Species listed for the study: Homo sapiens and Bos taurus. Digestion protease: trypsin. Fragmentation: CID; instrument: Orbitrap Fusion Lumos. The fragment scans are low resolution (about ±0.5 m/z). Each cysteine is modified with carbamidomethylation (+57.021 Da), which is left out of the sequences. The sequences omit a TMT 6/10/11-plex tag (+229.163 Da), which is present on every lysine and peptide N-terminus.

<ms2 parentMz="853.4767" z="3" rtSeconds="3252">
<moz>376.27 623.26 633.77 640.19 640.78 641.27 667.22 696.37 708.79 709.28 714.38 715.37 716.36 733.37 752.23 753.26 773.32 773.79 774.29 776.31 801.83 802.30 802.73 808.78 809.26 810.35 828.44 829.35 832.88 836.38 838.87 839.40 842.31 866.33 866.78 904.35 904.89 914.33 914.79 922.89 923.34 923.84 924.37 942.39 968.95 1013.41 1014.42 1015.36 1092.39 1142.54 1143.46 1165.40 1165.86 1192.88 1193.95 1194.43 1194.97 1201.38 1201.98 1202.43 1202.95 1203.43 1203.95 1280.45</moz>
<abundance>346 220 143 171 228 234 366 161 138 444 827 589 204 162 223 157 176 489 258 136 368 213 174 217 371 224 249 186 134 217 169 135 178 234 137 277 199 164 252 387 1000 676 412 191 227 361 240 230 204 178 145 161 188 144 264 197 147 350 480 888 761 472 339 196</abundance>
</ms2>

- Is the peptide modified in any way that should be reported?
  None to report.

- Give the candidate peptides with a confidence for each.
  1) TYEEGLKHEANNPQLK (confidence 99%)

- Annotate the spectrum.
  376.27 [y1] | 714.38 [y4] | 828.44 [y5] | 942.39 [y6] | 1013.41 [y7] | 1142.54 [y8] | 968.95 [y13^2+] | 623.26 [b3] | 752.23 [b4] | 709.28 [b8^2+] | 773.79 [b9^2+] | 808.78 [b10^2+] | 923.34 [b12^2+] | 1092.39 [b15^2+] | 696.37 [y4-H2O] | 640.78 [y9^2+ or b7^2+] | 904.35 [b6-H2O or y12^2+] | 1014.42 [y7 M+1] | 1143.46 [y8 M+1]

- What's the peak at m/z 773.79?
  m/z 773.79 is due to b9^2+, that is, the first 9 residues (TYEEGLKHE), charge 2+.